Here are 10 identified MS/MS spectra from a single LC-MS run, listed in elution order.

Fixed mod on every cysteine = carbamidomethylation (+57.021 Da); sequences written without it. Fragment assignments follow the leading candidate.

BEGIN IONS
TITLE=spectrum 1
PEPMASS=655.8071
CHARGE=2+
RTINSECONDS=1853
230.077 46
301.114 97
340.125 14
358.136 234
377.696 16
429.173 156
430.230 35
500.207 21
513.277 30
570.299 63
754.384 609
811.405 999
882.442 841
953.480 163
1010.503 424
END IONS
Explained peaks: y5+ (513.277) | y6+ (570.299) | y10+ (882.442) | y11+ (953.480) | y12+ (1010.503) | b3+ (301.114) | b4+ (358.136) | b5+ (429.173) | b4-H2O+ (340.125)
Proposed sequence: GDQGASGPAGPSGPR
Chance of being right: 0.90
Also possible: n/a

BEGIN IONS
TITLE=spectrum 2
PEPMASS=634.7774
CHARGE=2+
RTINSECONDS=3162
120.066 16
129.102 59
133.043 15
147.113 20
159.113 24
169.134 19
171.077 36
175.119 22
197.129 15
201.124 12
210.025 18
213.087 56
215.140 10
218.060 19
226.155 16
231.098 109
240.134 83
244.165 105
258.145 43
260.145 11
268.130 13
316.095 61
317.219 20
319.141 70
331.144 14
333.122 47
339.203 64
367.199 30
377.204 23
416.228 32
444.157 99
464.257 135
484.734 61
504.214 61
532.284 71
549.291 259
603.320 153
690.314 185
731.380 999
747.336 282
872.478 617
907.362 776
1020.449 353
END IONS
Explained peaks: y1+ (120.066) | b2+ (260.145) | b4+ (504.214) | b6+ (690.314) | b7+ (747.336) | b8+ (907.362) | b9+ (1020.449) | y2-H2O+ (231.098) | internal GCL (331.144) | immonium C(cam) (133.043)
Proposed sequence: KMEDSVGCLET
Chance of being right: 0.99
Also possible: n/a

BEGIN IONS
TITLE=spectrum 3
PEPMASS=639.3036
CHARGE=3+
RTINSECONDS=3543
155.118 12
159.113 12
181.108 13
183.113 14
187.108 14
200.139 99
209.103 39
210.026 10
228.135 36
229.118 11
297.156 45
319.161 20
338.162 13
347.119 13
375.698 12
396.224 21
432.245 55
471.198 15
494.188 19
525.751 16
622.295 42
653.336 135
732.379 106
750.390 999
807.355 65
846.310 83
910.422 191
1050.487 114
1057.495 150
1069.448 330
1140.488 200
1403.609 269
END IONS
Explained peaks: y6+ (653.336) | y7+ (750.390) | y7++ (375.698) | y8+ (910.422) | y9+ (1057.495) | y13+ (1403.609) | b2+ (228.135) | y7-H2O+ (732.379) | b3-H2O+ (297.156) | b4-H2O+ (396.224) | a2+ (200.139) | internal SV-CO (159.113) | internal SV (187.108) | internal GSSD (347.119)
Proposed sequence: NISVVGSSDFCPPGHNTK
Chance of being right: 0.90
Also possible: n/a

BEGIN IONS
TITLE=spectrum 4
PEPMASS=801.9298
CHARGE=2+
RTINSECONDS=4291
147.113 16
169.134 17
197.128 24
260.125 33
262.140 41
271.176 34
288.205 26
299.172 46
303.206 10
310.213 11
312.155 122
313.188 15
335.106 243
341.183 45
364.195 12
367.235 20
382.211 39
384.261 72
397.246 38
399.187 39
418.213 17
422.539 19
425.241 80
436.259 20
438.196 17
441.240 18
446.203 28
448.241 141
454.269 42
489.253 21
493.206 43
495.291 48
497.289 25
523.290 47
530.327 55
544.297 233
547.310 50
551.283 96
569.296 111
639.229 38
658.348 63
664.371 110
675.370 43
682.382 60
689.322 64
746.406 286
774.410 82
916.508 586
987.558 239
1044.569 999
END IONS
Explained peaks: y1+ (147.113) | y2+ (262.140) | y4+ (448.241) | y5+ (547.310) | y6+ (675.370) | y7+ (746.406) | y9+ (916.508) | y10+ (987.558) | y11+ (1044.569) | b4+ (299.172) | y6-NH3+ (658.348) | b6-CH4SO+ (495.291) | a4+ (271.176) | internal IAQ (313.188)
Proposed sequence: LGAGLM[Oxidation]GAGIAQVSVDK
Chance of being right: 0.99
Also possible: n/a

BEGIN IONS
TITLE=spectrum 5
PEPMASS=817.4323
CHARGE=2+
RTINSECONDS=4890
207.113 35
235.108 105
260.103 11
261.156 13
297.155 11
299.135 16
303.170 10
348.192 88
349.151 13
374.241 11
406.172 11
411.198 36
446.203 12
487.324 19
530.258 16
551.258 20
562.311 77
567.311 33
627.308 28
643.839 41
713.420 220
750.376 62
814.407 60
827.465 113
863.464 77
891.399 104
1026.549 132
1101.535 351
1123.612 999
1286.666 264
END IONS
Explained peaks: y2+ (261.156) | y3+ (374.241) | y4+ (487.324) | y6+ (713.420) | y7+ (827.465) | y9+ (1026.549) | y10+ (1123.612) | y10++ (562.311) | y11+ (1286.666) | y11++ (643.839) | b2+ (235.108) | b3+ (348.192) | a2+ (207.113) | internal PAQ (297.155) | internal PAQN (411.198) | internal PELLN (567.311)
Proposed sequence: SFIYPAQNPELLNK
Chance of being right: 0.99
Also possible: n/a

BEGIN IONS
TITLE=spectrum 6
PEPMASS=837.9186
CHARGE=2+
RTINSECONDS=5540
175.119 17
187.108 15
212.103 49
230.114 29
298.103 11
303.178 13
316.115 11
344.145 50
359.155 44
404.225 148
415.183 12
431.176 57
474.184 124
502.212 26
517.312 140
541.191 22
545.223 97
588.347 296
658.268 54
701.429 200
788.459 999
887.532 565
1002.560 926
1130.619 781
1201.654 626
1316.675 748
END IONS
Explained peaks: y1+ (175.119) | y2+ (303.178) | y3+ (404.225) | y4+ (517.312) | y5+ (588.347) | y6+ (701.429) | y7+ (788.459) | y8+ (887.532) | y9+ (1002.560) | y10+ (1130.619) | y11+ (1201.654) | y12+ (1316.675) | b2+ (230.114) | b3+ (359.155) | b4+ (474.184) | b5+ (545.223) | b2-H2O+ (212.103) | internal VS (187.108) | internal EDA-H2O (298.103) | internal EDA (316.115) | internal VED (344.145) | internal VEDA (415.183)
Proposed sequence: [Carbamyl]-SVEDAQDVSLALTQR
Chance of being right: 0.90
Also possible: n/a

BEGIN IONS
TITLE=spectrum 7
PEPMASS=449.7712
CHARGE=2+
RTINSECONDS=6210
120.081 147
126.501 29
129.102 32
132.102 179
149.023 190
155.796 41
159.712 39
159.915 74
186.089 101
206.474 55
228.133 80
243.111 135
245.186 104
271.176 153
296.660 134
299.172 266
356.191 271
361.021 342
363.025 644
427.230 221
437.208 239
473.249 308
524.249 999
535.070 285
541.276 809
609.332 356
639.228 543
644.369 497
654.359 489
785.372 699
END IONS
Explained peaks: y1+ (132.102) | y2+ (245.186) | b2+ (186.089) | b3+ (299.172) | b4+ (427.230) | b5+ (541.276) | b6+ (654.359) | b5-NH3+ (524.249) | a3+ (271.176) | internal LQN (356.191)
Proposed sequence: NALQNIIL
Chance of being right: 0.99
Also possible: n/a

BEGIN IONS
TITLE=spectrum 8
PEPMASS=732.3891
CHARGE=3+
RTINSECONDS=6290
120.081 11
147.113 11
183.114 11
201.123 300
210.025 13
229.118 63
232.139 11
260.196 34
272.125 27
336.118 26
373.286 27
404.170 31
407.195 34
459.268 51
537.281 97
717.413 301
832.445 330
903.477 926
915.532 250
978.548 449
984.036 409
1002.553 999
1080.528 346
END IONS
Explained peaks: y1+ (147.113) | y2+ (260.196) | y3+ (373.286) | y6+ (717.413) | y7+ (832.445) | y8+ (903.477) | y9+ (1002.553) | y18++ (984.036) | b2+ (229.118) | b10+ (1080.528) | a2+ (201.123)
Proposed sequence: DISDLGQHTLIVADTENLLK
Chance of being right: 0.90
Also possible: n/a

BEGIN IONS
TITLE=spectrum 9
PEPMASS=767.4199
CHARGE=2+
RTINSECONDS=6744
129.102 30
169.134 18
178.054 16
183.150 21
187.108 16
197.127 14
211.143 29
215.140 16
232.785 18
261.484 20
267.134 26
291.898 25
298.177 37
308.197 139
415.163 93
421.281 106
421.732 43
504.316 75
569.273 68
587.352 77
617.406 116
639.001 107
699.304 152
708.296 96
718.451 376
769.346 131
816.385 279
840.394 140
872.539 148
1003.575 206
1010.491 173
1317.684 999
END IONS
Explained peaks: y9+ (816.385) | b2+ (211.143) | b3+ (308.197) | b4+ (421.281) | b6+ (617.406) | b7+ (718.451) | b9+ (872.539) | b10+ (1003.575) | b14+ (1317.684) | a2+ (183.150) | internal PV-CO (169.134) | internal PV (197.127) | internal PVT (298.177) | internal PGME (415.163) | internal PPLPV (504.316)
Proposed sequence: LPPLPVTPGMEGAGVV
Chance of being right: 0.99
Also possible: n/a

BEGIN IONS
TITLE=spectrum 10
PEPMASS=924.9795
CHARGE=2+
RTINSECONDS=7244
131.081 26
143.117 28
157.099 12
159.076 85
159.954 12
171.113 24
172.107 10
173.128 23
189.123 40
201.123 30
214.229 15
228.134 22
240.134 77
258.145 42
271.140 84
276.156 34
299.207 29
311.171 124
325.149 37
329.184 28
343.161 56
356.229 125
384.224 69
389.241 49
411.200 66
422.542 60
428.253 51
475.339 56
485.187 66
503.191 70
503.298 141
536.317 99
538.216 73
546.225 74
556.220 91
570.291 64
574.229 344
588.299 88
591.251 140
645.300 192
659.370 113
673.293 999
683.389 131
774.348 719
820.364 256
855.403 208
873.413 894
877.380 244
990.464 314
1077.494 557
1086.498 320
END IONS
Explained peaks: y2+ (189.123) | y3+ (276.156) | y4+ (389.241) | y8+ (659.370) | b2+ (201.123) | b8+ (774.348) | b9+ (873.413) | b11+ (1077.494) | y2-H2O+ (171.113) | y3-H2O+ (258.145) | y5-H2O+ (428.253) | b9-H2O+ (855.403) | a2+ (173.128) | internal GLG (228.134) | internal GGVG (271.140) | internal GLSA (329.184) | internal TPGS (343.161) | internal PGSTC (503.191) | internal PGSTCA (574.229)
Proposed sequence: VTPGSTCAVFGLGGVGLSAV
Chance of being right: 0.90
Also possible: n/a

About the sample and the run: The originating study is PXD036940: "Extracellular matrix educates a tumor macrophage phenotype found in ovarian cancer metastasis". The sample comes from Homo sapiens. The study asks whether the tumor extracellular matrix directly educates tumor-associated macrophage phenotypes in ovarian cancer omental metastasis. Patient metastatic tissues were decellularized, and their ECM composition was profiled by ECM-focused proteomics; these profiles were grouped into ECM composition groups and related to disease score and immune cell counts. Monocytes were then cultured on the decellularized tissues. Decellularized tissue sections; ECM enriched, solubilized in 8 M urea, reduced, alkylated, Lys-C and trypsin digested; label-free nanoUPLC-MS/MS (Orbitrap), Mascot search. Conditions of this sample: clinical group: ovarian cancer metastasis; extract: ECM enrichment, urea solubilization, trypsin digest. The proteins were cleaved with trypsin. Analysis was carried out on Q Exactive.